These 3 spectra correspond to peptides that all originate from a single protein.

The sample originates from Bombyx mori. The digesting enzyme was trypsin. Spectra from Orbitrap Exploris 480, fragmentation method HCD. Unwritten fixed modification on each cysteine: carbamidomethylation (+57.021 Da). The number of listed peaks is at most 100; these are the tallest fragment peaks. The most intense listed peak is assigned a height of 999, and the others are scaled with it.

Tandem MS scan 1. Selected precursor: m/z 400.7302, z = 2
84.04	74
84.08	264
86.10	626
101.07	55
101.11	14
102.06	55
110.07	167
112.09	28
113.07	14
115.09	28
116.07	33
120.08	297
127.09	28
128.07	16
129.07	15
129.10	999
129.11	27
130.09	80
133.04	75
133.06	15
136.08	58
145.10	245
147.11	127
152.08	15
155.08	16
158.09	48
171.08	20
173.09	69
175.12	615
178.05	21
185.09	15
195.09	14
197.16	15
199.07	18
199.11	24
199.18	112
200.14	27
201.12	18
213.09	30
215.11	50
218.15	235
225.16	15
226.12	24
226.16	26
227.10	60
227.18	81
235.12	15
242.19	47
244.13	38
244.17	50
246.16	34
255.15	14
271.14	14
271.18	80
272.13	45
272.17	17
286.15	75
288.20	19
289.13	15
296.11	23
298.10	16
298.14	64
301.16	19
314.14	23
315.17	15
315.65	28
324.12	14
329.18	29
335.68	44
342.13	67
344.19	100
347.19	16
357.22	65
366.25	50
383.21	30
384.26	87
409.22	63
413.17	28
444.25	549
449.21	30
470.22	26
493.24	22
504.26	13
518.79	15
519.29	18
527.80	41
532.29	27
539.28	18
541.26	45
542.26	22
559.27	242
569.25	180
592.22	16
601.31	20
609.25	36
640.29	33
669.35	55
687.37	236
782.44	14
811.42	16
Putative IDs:
1. IKDPEAK (99%)
Interpreted peaks:
84.04: immonium E-H2O
84.08: immonium K-NH3
86.10: immonium L/I
101.11: immonium K
102.06: immonium E
129.10: y_1-H2O
130.09: y_1-NH3
147.11: y_1
200.14: y_2-H2O
201.12: y_2-NH3
218.15: y_2
225.16: b_2-NH3
242.19: b_2
298.14: internal-PEA
329.18: y_3-H2O
335.68: y_6-NH3++
342.13: internal-DPE
344.19: y_6++
347.19: y_3
357.22: b_3
413.17: internal-DPEA
444.25: y_4
470.22: internal-KDPE
541.26: y_5-H2O
559.27: y_5
669.35: y_6-H2O
687.37: y_6

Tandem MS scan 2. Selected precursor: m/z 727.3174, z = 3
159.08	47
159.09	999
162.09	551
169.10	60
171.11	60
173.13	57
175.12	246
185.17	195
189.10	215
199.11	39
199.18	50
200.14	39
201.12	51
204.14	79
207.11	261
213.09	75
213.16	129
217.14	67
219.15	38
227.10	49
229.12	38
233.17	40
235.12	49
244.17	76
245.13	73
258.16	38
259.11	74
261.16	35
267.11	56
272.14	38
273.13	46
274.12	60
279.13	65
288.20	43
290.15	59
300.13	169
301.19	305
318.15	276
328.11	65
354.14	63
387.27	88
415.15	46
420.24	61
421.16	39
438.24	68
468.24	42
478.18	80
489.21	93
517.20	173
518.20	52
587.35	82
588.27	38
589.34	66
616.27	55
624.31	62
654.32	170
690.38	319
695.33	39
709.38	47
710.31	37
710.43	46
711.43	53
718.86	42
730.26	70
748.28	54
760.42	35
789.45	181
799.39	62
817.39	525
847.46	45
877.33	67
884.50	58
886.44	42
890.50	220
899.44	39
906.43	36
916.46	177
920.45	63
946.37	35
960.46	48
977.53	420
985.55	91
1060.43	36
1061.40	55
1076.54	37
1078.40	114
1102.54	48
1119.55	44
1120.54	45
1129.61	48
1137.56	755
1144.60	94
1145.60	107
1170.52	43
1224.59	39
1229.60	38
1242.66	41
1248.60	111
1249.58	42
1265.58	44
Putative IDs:
1. FPDDSWESNWVYSEHPGK (99%)
Interpreted peaks:
159.09: immonium W
204.14: y_2
217.14: a_2
245.13: b_2
301.19: y_3
328.11: internal-PDD
354.14: internal-SEH
415.15: internal-PDDS
420.24: y_4-H2O
438.24: y_4
517.20: internal-WESN
654.32: y_6
748.28: b_6
799.39: y_7-H2O
817.39: y_7
877.33: b_7
899.44: y_8-NH3
916.46: y_8
946.37: b_8-H2O
1061.40: b_9-NH3
1078.40: b_9
1102.54: y_9

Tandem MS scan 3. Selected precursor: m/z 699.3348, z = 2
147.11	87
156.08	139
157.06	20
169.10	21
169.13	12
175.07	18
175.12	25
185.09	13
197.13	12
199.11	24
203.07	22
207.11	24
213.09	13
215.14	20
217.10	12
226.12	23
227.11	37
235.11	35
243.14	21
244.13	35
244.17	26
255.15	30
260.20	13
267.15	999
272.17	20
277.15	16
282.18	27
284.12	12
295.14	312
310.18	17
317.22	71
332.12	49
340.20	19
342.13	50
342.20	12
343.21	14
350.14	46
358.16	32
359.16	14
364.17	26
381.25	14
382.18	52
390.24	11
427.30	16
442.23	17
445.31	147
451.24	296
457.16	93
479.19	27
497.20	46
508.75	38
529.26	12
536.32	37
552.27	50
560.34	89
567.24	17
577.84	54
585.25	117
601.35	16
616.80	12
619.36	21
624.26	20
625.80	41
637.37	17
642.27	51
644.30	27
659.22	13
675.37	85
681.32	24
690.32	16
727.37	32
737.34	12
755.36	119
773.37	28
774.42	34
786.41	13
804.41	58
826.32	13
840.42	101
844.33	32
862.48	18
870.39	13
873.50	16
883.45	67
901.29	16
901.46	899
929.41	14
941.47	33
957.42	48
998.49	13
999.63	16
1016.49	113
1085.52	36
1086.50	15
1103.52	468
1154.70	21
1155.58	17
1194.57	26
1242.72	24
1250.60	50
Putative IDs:
1. FFSDPEDDKGLK (99%)
Interpreted peaks:
147.11: y_1
175.07: internal-SD-CO
185.09: internal-DP-CO
203.07: internal-SD
207.11: internal-FS-CO
213.09: internal-DP
217.10: internal-FS-H2O
235.11: internal-FS
244.13: internal-DK
260.20: y_2
267.15: a_2
295.14: b_2
317.22: y_3
332.12: internal-FSD-H2O
342.13: internal-DPE
350.14: internal-FSD
359.16: internal-DDK
364.17: b_3-H2O
382.18: b_3
427.30: y_4-H2O
442.23: y_8-H2O++
445.31: y_4
451.24: y_8++
457.16: internal-DPED
479.19: b_4-H2O
497.20: b_4
508.75: y_9++
552.27: y_10++
560.34: y_5
585.25: internal-PEDDK
616.80: y_11-H2O++
625.80: y_11++
642.27: internal-PEDDKG
675.37: y_6
690.32: p-H2O++
786.41: y_7-H2O
804.41: y_7
883.45: y_8-H2O
901.46: y_8
998.49: y_9-H2O
1016.49: y_9
1085.52: y_10-H2O
1086.50: y_10-NH3
1103.52: y_10
1250.60: y_11

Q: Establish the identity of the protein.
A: Calreticulin (crt, Q7Z1E6).

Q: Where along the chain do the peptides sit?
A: FPDDSWESNWVYSEHPGK (27-44), FFSDPEDDKGLK (56-67), IKDPEAK (208-214).

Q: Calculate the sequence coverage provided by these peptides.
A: Out of 398 residues, 37; that is 9%.